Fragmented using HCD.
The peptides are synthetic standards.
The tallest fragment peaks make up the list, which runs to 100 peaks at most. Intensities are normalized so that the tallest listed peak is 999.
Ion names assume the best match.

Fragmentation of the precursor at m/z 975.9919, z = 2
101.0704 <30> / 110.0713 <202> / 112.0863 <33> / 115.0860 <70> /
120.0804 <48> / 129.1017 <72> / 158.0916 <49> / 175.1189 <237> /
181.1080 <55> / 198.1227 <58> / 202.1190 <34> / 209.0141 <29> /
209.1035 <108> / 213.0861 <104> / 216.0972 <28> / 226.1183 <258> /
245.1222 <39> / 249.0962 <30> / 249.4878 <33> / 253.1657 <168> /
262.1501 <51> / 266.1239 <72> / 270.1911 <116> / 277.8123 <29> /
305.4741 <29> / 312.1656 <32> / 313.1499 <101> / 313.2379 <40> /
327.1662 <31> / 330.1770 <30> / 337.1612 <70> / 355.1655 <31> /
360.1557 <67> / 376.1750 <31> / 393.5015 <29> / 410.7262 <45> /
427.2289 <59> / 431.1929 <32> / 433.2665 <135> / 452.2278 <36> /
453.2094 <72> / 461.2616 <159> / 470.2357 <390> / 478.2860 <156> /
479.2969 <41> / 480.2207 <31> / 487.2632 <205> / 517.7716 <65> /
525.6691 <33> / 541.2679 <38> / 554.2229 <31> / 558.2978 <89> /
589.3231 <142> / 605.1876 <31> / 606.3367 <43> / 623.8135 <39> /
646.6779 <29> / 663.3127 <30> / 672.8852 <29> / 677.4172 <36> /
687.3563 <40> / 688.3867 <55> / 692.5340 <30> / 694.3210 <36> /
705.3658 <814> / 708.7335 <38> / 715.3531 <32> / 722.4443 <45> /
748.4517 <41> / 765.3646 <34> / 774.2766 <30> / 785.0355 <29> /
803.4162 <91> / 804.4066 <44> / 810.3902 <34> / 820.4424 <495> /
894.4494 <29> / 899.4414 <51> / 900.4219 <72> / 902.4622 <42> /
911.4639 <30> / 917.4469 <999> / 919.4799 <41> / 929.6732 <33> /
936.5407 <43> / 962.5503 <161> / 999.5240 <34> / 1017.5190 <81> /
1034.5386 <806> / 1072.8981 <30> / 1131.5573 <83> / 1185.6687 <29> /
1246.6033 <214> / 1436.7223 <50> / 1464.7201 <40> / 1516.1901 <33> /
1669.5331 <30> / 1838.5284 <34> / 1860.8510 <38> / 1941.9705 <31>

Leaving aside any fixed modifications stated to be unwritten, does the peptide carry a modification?
No, nothing to report.

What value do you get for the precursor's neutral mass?
Applying (m/z − 1.00728) × 2 yields 1949.969 Da.

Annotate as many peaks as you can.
{"y1": 175.1189, "y2": 262.1501, "y4": 487.2632, "y5": 558.2978, "y6": 705.3658, "y8": 917.4469, "y10": 1131.5573, "b2": 270.1911, "b4": 478.2860, "b5": 606.3367, "b7": 820.4424, "b9": 1034.5386, "b9^2": 517.7716, "b11": 1246.6033, "b11^2": 623.8135, "b13": 1464.7201, "y1-NH3": 158.0916, "y2-NH3": 245.1222, "y4-NH3": 470.2357, "y5-NH3": 541.2679, "y6-H2O": 687.3563, "y8-H2O": 899.4414, "y8-NH3": 900.4219, "b2-NH3": 253.1657, "b4-NH3": 461.2616, "b5-NH3": 589.3231, "b6-NH3": 688.3867, "b7-NH3": 803.4162, "b9-NH3": 1017.5190, "a3": 313.2379, "a13": 1436.7223, "internal AH-CO": 181.1080, "internal PQ-CO": 198.1227, "internal AH": 209.1035, "internal DP": 213.0861, "internal QS": 216.0972, "internal PQ": 226.1183, "internal HQ": 266.1239, "internal PQS": 313.1499, "internal AHQ": 337.1612, "internal PDF": 360.1557, "internal PDFA": 431.1929, "internal HQVD": 480.2207, "imm(Q)": 101.0704, "imm(H)": 110.0713, "imm(R-NH3)": 112.0863, "imm(F)": 120.0804}

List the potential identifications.
LRAHQVDVDPDFAPQSR
Posterior probability: 0.99

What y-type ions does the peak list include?
y1, y2, y4, y5, y6, y8 and y10.

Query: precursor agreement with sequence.
A theoretical m/z of 975.9927 puts the error at -0.8 ppm.